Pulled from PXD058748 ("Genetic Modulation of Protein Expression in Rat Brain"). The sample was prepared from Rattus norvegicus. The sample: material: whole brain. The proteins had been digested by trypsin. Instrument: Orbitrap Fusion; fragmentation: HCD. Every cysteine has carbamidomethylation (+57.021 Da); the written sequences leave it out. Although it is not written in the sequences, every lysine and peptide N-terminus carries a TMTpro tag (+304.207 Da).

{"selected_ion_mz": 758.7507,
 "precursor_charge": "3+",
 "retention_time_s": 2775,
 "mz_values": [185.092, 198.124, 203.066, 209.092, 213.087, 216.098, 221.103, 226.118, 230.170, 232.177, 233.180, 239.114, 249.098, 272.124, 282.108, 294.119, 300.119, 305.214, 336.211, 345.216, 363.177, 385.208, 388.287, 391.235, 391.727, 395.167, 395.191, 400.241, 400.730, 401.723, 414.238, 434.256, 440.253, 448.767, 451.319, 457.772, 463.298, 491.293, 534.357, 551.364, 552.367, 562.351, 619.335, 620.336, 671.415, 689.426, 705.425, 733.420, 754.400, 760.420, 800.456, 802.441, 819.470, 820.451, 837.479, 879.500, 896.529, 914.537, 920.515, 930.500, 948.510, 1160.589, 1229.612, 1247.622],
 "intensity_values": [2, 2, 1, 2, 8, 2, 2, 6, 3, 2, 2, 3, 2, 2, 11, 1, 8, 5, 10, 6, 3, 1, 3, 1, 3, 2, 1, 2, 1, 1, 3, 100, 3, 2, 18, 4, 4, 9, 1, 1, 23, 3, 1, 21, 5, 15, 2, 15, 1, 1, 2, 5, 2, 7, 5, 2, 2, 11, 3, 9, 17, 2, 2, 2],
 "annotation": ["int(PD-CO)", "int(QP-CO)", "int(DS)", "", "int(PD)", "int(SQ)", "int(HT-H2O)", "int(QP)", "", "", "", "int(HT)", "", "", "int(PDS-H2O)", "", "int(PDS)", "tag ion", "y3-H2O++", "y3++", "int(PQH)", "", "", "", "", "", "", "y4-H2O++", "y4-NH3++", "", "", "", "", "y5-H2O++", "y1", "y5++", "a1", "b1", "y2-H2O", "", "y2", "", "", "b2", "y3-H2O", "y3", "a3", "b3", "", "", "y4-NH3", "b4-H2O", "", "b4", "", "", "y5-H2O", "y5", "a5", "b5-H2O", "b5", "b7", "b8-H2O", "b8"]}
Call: WELSQPDSIPQHTK
Estimated confidence: confident, 99%
Modifications: only the fixed ones | Elemental formula: C90[13C]14H162N22[15N]4O30 | Monoisotopic mass: 2273.2301 Da | Error: +0.1 ppm | Explained intensity: 63% | Cleavages seen: 11 of 13 | From protein: Neurofibromin (Nf1, P97526) | Location: 1812-1825 | Protein's organism: Rattus norvegicus